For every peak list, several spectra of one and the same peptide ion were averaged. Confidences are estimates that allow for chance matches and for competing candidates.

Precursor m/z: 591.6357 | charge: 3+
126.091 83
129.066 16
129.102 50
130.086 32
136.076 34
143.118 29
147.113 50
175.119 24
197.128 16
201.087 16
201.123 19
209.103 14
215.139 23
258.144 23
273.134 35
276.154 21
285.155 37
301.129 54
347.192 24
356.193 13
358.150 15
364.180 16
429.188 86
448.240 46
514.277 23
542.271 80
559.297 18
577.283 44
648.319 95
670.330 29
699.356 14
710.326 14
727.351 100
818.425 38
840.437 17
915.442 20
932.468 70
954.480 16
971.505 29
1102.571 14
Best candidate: HYGALQGLNK(+43.01)AETAEK (prob. 99%)
Modified residues: carbamylation on K10
Elemental formula: C76H121N23O26
Calculated monoisotopic mass: 1771.8853 Da
Matched intensity: 73%
Cleavages seen: 15 of 15
From protein: 2,3-bisphosphoglycerate-dependent phosphoglycerate mutase (gpmA, P62707)
Residues: 91-106
Species: Escherichia coli
Order not fixed by the main ion series: none
Peak labels: 129.066 is int(GA), 129.102 is y1-H2O, 130.086 is y1-NH3, 136.076 is Y immonium, 147.113 is y1, 201.087 is int(AE), 258.144 is y2-H2O, 273.134 is a2, 276.154 is y2, 285.155 is int(GLN), 301.129 is b2, 347.192 is y3, 358.150 is b3, 364.180 is b7^2, 429.188 is b4, 448.240 is y4, 514.277 is a5, 542.271 is b5, 577.283 is y5, 648.319 is y6, 670.330 is b6, 699.356 is a7, 710.326 is b7-NH3, 727.351 is b7, 818.425 is y15^2, 840.437 is b8, 954.480 is b9

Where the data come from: Sample origin: Escherichia coli. Fragmentation | HCD.